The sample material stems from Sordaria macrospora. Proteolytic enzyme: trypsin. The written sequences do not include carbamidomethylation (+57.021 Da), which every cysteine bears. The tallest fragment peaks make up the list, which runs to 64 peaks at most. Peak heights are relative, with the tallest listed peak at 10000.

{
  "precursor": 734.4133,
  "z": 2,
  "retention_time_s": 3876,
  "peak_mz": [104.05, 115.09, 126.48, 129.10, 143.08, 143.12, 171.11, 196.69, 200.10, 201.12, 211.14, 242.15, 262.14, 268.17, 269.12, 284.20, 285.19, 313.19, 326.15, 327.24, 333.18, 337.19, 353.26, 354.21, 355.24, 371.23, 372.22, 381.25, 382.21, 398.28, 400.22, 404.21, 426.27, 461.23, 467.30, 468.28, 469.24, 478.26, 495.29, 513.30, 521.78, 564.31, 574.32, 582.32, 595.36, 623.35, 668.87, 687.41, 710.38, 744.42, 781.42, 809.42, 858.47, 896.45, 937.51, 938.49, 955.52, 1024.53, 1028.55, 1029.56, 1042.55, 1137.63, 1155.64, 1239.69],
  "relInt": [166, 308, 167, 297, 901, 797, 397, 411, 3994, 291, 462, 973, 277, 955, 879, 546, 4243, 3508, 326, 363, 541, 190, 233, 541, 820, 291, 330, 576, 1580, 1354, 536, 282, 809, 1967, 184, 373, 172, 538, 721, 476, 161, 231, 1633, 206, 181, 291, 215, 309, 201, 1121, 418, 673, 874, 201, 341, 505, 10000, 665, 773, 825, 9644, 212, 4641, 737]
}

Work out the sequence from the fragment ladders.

The neutral mass of the precursor (m/z 734.4133, 2+) is 1466.812 Da.

y-ion series, C-terminus onward, starting at 19.018 (water plus a proton):
y2 262.14: +243.12 = a mass that would fit D + K, or R + S
y3 333.18: +71.04 = A
y4 404.21: +71.03 = A
y5 461.23: +57.02 = G
y6 574.32: +113.09 = L/I
y7 687.41: +113.09 = L/I
y8 744.42: +57.01 = G
y9 858.47: +114.05 = N
y10 955.52: +97.05 = P
y11 1042.55: +87.03 = S
y12 1155.64: +113.09 = L/I
How far from the last y ion to MH+? 312.18 = a stretch that the mass alone does not identify

b ions read from the N-terminal end; the starting point is a proton (1.007):
b2 143.08: +142.07 = possibly A + A
b3 200.10: +57.02 = G
b4 313.19: +113.09 = L/I
b5 426.27: +113.08 = L/I
b6 513.30: +87.03 = S
b? 781.42: +268.12 = a stretch that the mass alone does not identify

Together the steps give [gap 142.07]GLLSPNGLLGAA[gap 243.12], with each open stretch written as its mass. L is written for L/I.

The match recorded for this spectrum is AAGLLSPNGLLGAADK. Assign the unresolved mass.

AA accounts for the 142.07 gap (calc. 142.074).
DK accounts for the 243.12 gap (calc. 243.122).
Calculated mass 1466.809 Da; observed 1466.812 Da.

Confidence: near certain
Peaks accounted for: 115.09 = a2 | 129.10 = y1-H2O | 143.08 = b2 | 143.12 = int(GL-CO) | 171.11 = int(GL) | 200.10 = b3 | 201.12 = int(LS) | 242.15 = int(AGL) | 262.14 = y2 | 269.12 = int(PNG) | 284.20 = int(GLL) | 285.19 = a4 | 313.19 = b4 | 333.18 = y3 | 371.23 = int(GLLS) | 382.21 = int(PNGL) | 398.28 = a5 | 404.21 = y4 | 426.27 = b5 | 461.23 = y5 | 478.26 = y10++ | 495.29 = b6-H2O | 513.30 = b6 | 521.78 = y11++ | 574.32 = y6 | 687.41 = y7 | 744.42 = y8 | 781.42 = b9 | 858.47 = y9 | 937.51 = y10-H2O | 938.49 = y10-NH3 | 955.52 = y10 | 1042.55 = y11 | 1137.63 = y12-H2O | 1155.64 = y12